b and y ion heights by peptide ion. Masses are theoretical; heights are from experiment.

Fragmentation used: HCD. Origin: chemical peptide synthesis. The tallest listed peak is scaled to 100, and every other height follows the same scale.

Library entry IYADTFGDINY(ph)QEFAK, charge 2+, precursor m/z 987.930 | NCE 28
147.113  13 (y1)
218.150  14 (y2)
277.155  67 (b2)
348.192  12 (b3)
365.218  16 (y3)
463.219  18 (b4)
494.261  11 (y4)
564.266  11 (b5)
622.320  17 (y5)
706.300  9 (y11++)
711.335  6 (b6)
756.824  6 (y12++)
768.356  3 (b7)
814.337  6 (y13++)
865.349  20 (y6)
883.383  8 (b8)
979.392  63 (y7)
1092.476  32 (y8)
1207.503  30 (y9)
1264.525  100 (y10)
1411.593  46 (y11)
1512.641  19 (y12)
1610.641  5 (b13)
1627.668  13 (y13)
1698.705  13 (y14)

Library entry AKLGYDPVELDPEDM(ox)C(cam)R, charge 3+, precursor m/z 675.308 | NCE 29
175.119  2 (y1)
200.139  7 (b2)
313.223  2 (b3)
335.150  3 (y2)
373.198  3 (b7++)
412.157  100 (y6++)
469.671  10 (y7++)
482.185  7 (y3)
487.253  6 (b9++)
533.308  6 (b5)
597.212  17 (y4)
601.309  2 (b11++)
648.335  31 (b6)
726.255  15 (y5)
745.388  6 (b7)
823.307  93 (y6)
844.456  25 (b8)
938.334  19 (y7)
973.499  35 (b9)
1051.418  7 (y8)
1086.583  5 (b10)
1180.461  5 (y9)
1201.610  22 (b11)

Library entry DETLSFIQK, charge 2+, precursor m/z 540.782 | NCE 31
147.113  83 (y1)
245.077  80 (b2)
275.171  21 (y2)
346.124  35 (b3)
388.255  18 (y3)
459.209  5 (b4)
535.324  31 (y4)
622.356  100 (y5)
735.440  49 (y6)
836.488  89 (y7)

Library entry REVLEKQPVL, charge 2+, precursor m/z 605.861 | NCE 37
132.102  11 (y1)
231.170  20 (y2)
328.223  34 (y3)
385.219  8 (b3)
442.253  40 (b7++)
490.780  24 (b8++)
498.303  19 (b4)
540.314  6 (b9++)
627.346  86 (b5)
755.441  100 (b6)
883.500  90 (b7)

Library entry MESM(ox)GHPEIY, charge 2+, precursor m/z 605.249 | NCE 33
182.081  100 (y1)
261.090  95 (b2)
295.165  39 (y2)
348.122  14 (b3)
393.649  3 (b7++)
458.170  21 (b8++)
495.158  2 (b4)
521.261  55 (y4)
658.320  6 (y5)
689.238  32 (b6)
715.341  16 (y6)
862.376  9 (y7)
915.333  31 (b8)
949.408  56 (y8)
1028.418  7 (b9)
1078.451  17 (y9)

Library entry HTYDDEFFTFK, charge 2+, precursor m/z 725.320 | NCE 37
147.113  74 (y1)
239.114  100 (b2)
294.181  73 (y2)
381.140  3 (b6++)
395.229  53 (y3)
402.177  5 (b3)
517.204  11 (b4)
542.297  32 (y4)
632.231  20 (b5)
689.366  14 (y5)
761.274  41 (b6)
908.342  32 (b7)
933.435  6 (y7)
1048.462  6 (y8)
1055.411  6 (b8)
1156.458  2 (b9)
1211.526  10 (y9)
1312.573  7 (y10)

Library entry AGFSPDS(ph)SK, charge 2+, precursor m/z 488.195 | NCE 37
129.066  64 (b2)
147.113  73 (y1)
234.145  6 (y2)
276.134  41 (b3)
307.115  5 (y5++)
363.166  27 (b4)
401.143  8 (y3)
516.170  14 (y4)
613.223  100 (y5)
700.255  48 (y6)

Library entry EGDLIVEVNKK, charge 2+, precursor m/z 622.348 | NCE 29
147.113  20 (y1)
187.071  3 (b2)
275.208  5 (y2)
302.098  32 (b3)
389.251  16 (y3)
415.182  21 (b4)
415.261  3 (y7++)
471.803  3 (y8++)
488.319  14 (y4)
528.266  5 (b5)
617.362  34 (y5)
716.430  100 (y6)
829.514  44 (y7)
855.446  6 (b8)

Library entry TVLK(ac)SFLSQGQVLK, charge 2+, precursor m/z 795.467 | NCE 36
147.113  19 (y1)
201.123  100 (b2)
260.197  23 (y2)
314.207  13 (b3)
359.265  18 (y3)
484.313  6 (b4)
487.324  9 (y4)
544.345  41 (y5)
672.404  13 (y6)
759.436  55 (y7)
872.520  26 (y8)
1019.588  21 (y9)
1106.620  62 (y10)
1231.668  6 (b11)
1276.726  12 (y11)
1389.810  4 (y12)

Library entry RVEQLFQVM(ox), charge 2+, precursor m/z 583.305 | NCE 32
166.053  100 (y1)
256.177  2 (b2)
257.143  2 (b4++)
265.122  60 (y2)
313.685  3 (b5++)
385.219  8 (b3)
387.219  5 (b6++)
393.180  4 (y3)
451.248  2 (b7++)
500.782  2 (b8++)
513.278  23 (b4)
540.249  3 (y4)
626.362  60 (b5)
773.430  56 (b6)
901.489  91 (b7)
1000.557  30 (b8)

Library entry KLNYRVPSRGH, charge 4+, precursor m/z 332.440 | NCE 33
156.077  21 (y1)
213.098  9 (y2)
277.146  13 (y5++)
324.510  3 (y8+++)
326.680  1 (y6++)
362.525  3 (y9+++)
369.199  2 (y3)
400.220  4 (y10+++)
404.730  5 (y7++)
456.231  11 (y4)
486.262  37 (y8++)
543.284  100 (y9++)
553.284  28 (y5)
652.353  6 (y6)